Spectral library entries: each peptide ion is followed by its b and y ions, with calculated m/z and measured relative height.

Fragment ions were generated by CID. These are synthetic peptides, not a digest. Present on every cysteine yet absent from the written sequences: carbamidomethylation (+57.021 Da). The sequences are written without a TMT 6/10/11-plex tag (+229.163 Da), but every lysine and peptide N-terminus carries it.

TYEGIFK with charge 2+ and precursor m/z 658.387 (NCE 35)
985.5556 = 56 <y(6)+>
940.4977 = 25 <b(6)+>
822.4922 = 39 <y(5)+>
793.4293 = 48 <b(5)+>
693.4497 = 100 <y(4)+>
680.3453 = 29 <b(4)+>
636.4282 = 65 <y(3)+>
623.3238 = 83 <b(3)+>
523.3442 = 73 <y(2)+>
494.2812 = 24 <b(2)+>
493.2814 = 3 <y(6)++>
376.2757 = 35 <y(1)+>
331.2179 = 32 <b(1)+>

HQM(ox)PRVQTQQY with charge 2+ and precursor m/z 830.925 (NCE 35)
1351.7102 = 2 <b(9)+>
1294.6208 = 13 <y(10)+>
1166.5623 = 10 <y(9)+>
1122.6040 = 6 <b(7)+>
1019.5269 = 24 <y(8)+>
994.5454 = 2 <b(6)+>
922.4741 = 2 <y(7)+>
895.4770 = 1 <b(5)+>
766.3730 = 100 <y(6)+>
740.3881 = 54 <b(10)++>
739.3759 = 10 <b(4)+>
676.3588 = 24 <b(9)++>
667.3046 = 40 <y(5)+>
647.8141 = 10 <y(10)++>
642.3231 = 11 <b(3)+>
612.3295 = 6 <b(8)++>
583.7848 = 3 <y(9)++>
561.8056 = 2 <b(7)++>
539.2460 = 4 <y(4)+>
510.2671 = 1 <y(8)++>
497.7763 = 2 <b(6)++>
495.2877 = 25 <b(2)+>
461.7407 = 2 <y(7)++>
448.2421 = 3 <b(5)++>
438.1983 = 5 <y(3)+>
367.2291 = 16 <b(1)+>
310.1397 = 4 <y(2)+>

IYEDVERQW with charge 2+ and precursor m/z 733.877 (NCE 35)
1262.6578 = 2 <b(8)+>
1134.5992 = 4 <b(7)+>
1124.5007 = 35 <y(8)+>
978.4982 = 26 <b(6)+>
961.4374 = 10 <y(7)+>
849.4556 = 20 <b(5)+>
832.3948 = 14 <y(6)+>
750.3871 = 100 <b(4)+>
717.3679 = 98 <y(5)+>
635.3602 = 23 <b(3)+>
631.8326 = 86 <b(8)++>
618.2994 = 39 <y(4)+>
567.8033 = 84 <b(7)++>
562.7540 = 4 <y(8)++>
506.3176 = 11 <b(2)+>
489.2568 = 67 <y(3)+>
481.2223 = 5 <y(7)++>
416.7010 = 1 <y(6)++>
359.1876 = 14 <y(5)++>
343.2543 = 28 <b(1)+>
333.1557 = 4 <y(2)+>

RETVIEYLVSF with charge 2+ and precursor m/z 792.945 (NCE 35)
1332.7725 = 7 <b(9)+>
1233.7041 = 12 <b(8)+>
1120.6200 = 9 <b(7)+>
957.5566 = 10 <b(6)+>
828.5141 = 5 <b(5)+>
757.3767 = 2 <y(6)+>
715.4300 = 4 <b(4)+>
710.4059 = 56 <b(10)++>
666.8899 = 64 <b(9)++>
628.3341 = 8 <y(5)+>
617.3557 = 100 <b(8)++>
616.3616 = 4 <b(3)+>
560.8137 = 36 <b(7)++>
515.3139 = 3 <b(2)+>
479.2820 = 15 <b(6)++>
465.2708 = 1 <y(4)+>
414.7607 = 2 <b(5)++>
386.2713 = 1 <b(1)+>
253.1183 = 2 <y(2)+>

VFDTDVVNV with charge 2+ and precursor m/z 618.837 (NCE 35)
1119.5884 = 4 <b(8)+>
1005.5454 = 100 <b(7)+>
908.4360 = 2 <y(8)+>
906.4770 = 86 <b(6)+>
807.4086 = 16 <b(5)+>
692.3817 = 2 <b(4)+>
591.3340 = 7 <b(3)+>
545.2930 = 1 <y(5)+>
476.3070 = 1 <b(2)+>
430.2660 = 2 <y(4)+>
331.1976 = 14 <y(3)+>
329.2386 = 1 <b(1)+>
232.1292 = 29 <y(2)+>

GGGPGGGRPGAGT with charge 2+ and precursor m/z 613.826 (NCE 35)
979.5271 = 1 <b(10)+>
940.4595 = 20 <y(12)+>
883.4380 = 14 <y(11)+>
826.4166 = 46 <y(10)+>
825.4529 = 29 <b(8)+>
729.3638 = 6 <y(9)+>
672.3423 = 9 <y(8)+>
669.3517 = 19 <b(7)+>
558.2994 = 7 <y(6)+>
555.3088 = 34 <b(5)+>
554.2964 = 39 <b(12)++>
525.7858 = 21 <b(11)++>
498.2874 = 7 <b(4)+>
490.2672 = 7 <b(10)++>
470.7334 = 2 <y(12)++>
461.7564 = 2 <b(9)++>
442.2227 = 1 <y(11)++>
413.7119 = 100 <y(10)++>
402.1983 = 53 <y(5)+>
401.2346 = 31 <b(3)+>
365.1855 = 2 <y(9)++>
344.2131 = 16 <b(2)+>
287.1917 = 11 <b(1)+>
248.1241 = 1 <y(3)+>

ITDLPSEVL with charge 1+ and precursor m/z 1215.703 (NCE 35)
1084.6088 = 73 <b(8)+>
985.5403 = 64 <b(7)+>
856.4977 = 7 <b(6)+>
769.4657 = 4 <b(5)+>
672.4130 = 69 <b(4)+>
657.3818 = 2 <y(6)+>
559.3289 = 100 <b(3)+>
544.2977 = 3 <y(5)+>
444.3019 = 4 <b(2)+>
343.2543 = 2 <b(1)+>

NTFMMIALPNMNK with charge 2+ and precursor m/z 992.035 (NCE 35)
1639.8572 = 4 <y(12)+>
1607.7946 = 8 <b(12)+>
1538.8094 = 5 <y(11)+>
1493.7516 = 4 <b(11)+>
1391.7411 = 8 <y(10)+>
1260.7006 = 13 <y(9)+>
1151.6155 = 57 <b(8)+>
1129.6600 = 15 <y(8)+>
1038.5314 = 52 <b(7)+>
1016.5760 = 33 <y(7)+>
967.4943 = 51 <b(6)+>
945.5389 = 31 <y(6)+>
854.4102 = 30 <b(5)+>
832.4548 = 100 <y(5)+>
820.4322 = 2 <y(12)++>
769.9084 = 1 <y(11)++>
735.4021 = 6 <y(4)+>
723.3697 = 19 <b(4)+>
696.3741 = 2 <y(10)++>
630.8539 = 4 <y(9)++>
621.3591 = 8 <y(3)+>
592.3292 = 12 <b(3)+>
565.3337 = 2 <y(8)++>
490.3187 = 5 <y(2)+>
473.2731 = 6 <y(6)++>
445.2608 = 6 <b(2)+>
376.2757 = 18 <y(1)+>
344.2131 = 4 <b(1)+>

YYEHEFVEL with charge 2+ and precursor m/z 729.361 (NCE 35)
1197.5778 = 2 <b(7)+>
1098.5094 = 4 <b(6)+>
951.4410 = 10 <b(5)+>
822.3984 = 7 <b(4)+>
773.3828 = 1 <y(6)+>
685.3395 = 5 <b(3)+>
663.8138 = 100 <b(8)++>
599.2925 = 64 <b(7)++>
549.7583 = 70 <b(6)++>
507.2813 = 1 <y(4)+>
476.2241 = 30 <b(5)++>
411.7028 = 6 <b(4)++>

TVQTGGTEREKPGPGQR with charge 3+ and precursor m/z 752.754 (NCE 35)
1288.6694 = 3 <b(10)+>
1097.6265 = 8 <y(8)+>
1041.5708 = 95 <b(16)++>
1003.5258 = 38 <b(8)+>
977.5416 = 5 <b(15)++>
968.5839 = 32 <y(7)+>
963.5214 = 70 <y(16)++>
949.0308 = 5 <b(14)++>
913.9872 = 30 <y(15)++>
900.5045 = 8 <b(13)++>
874.4832 = 11 <b(7)+>
871.9937 = 3 <b(12)++>
849.9579 = 30 <y(14)++>
823.4673 = 54 <b(11)++>
799.4340 = 16 <y(13)++>
773.4355 = 5 <b(6)+>
770.9233 = 5 <y(12)++>
716.4140 = 24 <b(5)+>
691.8887 = 32 <y(10)++>
659.3926 = 19 <b(4)+>
644.8384 = 41 <b(10)++>
627.3674 = 100 <y(9)++>
611.3260 = 32 <y(6)+>
580.3171 = 27 <b(9)++>
558.3448 = 19 <b(3)+>
549.3169 = 8 <y(8)++>
514.2732 = 8 <y(5)+>
484.7956 = 8 <y(7)++>
457.2518 = 8 <y(4)+>
430.2863 = 16 <b(2)+>
331.2179 = 11 <b(1)+>
303.1775 = 8 <y(2)+>

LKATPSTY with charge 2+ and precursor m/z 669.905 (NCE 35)
1157.7294 = 1 <b(7)+>
1056.6818 = 5 <b(6)+>
996.5563 = 13 <y(7)+>
872.5970 = 74 <b(4)+>
771.5493 = 19 <b(3)+>
700.5121 = 12 <b(2)+>
639.2985 = 6 <y(6)+>
579.3683 = 89 <b(7)++>
568.2613 = 5 <y(5)+>
528.8445 = 54 <b(6)++>
485.3285 = 2 <b(5)++>
467.2137 = 25 <y(4)+>
436.8021 = 100 <b(4)++>
370.1609 = 1 <y(3)+>
343.2543 = 8 <b(1)+>
283.1288 = 10 <y(2)+>

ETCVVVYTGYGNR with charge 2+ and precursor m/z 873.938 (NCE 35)
1572.7566 = 16 <b(12)+>
1458.7136 = 4 <b(11)+>
1401.6921 = 8 <b(10)+>
1388.6627 = 47 <y(12)+>
1287.6150 = 31 <y(11)+>
1238.6288 = 6 <b(9)+>
1181.6074 = 14 <b(8)+>
1127.5844 = 25 <y(10)+>
1080.5597 = 41 <b(7)+>
1028.5160 = 65 <y(9)+>
929.4476 = 69 <y(8)+>
917.4964 = 90 <b(6)+>
830.3792 = 75 <y(7)+>
818.4280 = 100 <b(5)+>
719.3596 = 65 <b(4)+>
667.3158 = 35 <y(6)+>
644.3112 = 2 <y(11)++>
620.2911 = 41 <b(3)+>
566.2681 = 25 <y(5)+>
514.7616 = 6 <y(9)++>
509.2467 = 2 <y(4)+>
460.2605 = 16 <b(2)+>
359.2128 = 33 <b(1)+>
346.1833 = 4 <y(3)+>

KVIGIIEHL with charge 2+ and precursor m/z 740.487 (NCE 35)
1211.8127 = 60 <b(7)+>
1082.7701 = 30 <b(6)+>
969.6861 = 26 <b(5)+>
893.5455 = 4 <y(8)+>
856.6021 = 7 <b(4)+>
799.5806 = 14 <b(3)+>
794.4771 = 5 <y(7)+>
686.4965 = 10 <b(2)+>
681.3930 = 9 <y(6)+>
674.9395 = 100 <b(8)++>
624.3715 = 2 <y(5)+>
606.4100 = 100 <b(7)++>
587.4281 = 10 <b(1)+>
541.8887 = 30 <b(6)++>
511.2875 = 9 <y(4)+>
485.3467 = 23 <b(5)++>
428.8047 = 8 <b(4)++>
398.2034 = 8 <y(3)+>
269.1608 = 16 <y(2)+>